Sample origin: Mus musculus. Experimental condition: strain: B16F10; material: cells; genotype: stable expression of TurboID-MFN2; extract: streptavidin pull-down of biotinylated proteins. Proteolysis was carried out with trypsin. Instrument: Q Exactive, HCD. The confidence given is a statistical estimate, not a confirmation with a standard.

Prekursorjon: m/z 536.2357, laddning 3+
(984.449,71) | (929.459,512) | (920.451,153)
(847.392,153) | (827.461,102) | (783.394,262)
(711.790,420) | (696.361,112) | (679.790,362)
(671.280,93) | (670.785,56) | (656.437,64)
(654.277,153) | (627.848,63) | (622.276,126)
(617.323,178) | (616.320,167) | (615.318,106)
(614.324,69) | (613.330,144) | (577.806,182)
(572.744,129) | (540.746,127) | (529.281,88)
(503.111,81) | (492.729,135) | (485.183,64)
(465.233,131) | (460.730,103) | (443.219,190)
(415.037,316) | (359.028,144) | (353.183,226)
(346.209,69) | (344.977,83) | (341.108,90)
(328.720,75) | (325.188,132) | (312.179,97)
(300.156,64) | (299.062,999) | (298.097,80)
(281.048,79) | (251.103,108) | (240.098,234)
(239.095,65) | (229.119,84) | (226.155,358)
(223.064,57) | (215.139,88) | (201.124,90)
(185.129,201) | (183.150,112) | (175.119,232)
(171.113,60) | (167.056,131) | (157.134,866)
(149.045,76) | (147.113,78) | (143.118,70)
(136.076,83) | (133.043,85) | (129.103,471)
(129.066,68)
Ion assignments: y1 (175.119), y2 (312.179), y3 (443.219), y5 (613.330), y7 (847.392), y8 (984.449), y8(2+) (492.729), y9(2+) (572.744), y10(2+) (654.277), y11(2+) (711.790), b2 (185.129), b3 (300.156), y6-64 (696.361), y7-64 (783.394), y8-64 (920.451), y8-64(2+) (460.730), y9-64(2+) (540.746), y10-64(2+) (622.276), y11-64(2+) (679.790), a2 (157.134), Imm-C(cam) (133.043), Imm-Y (136.076)
Top hit: ALDYC(+57.02)HSM(+15.99)GIMHR (0.99)
Modified residues: carbamidomethylation on C5 and oxidation on M8 | Precursor mass error: +0.1 ppm | Matched intensity: 40% | Bonds covered: 9 of 12 | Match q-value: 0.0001 | Source protein: Casein kinase II subunit alpha (Csnk2a1, Q60737) | Location: 143-155 | Taxon: Mus musculus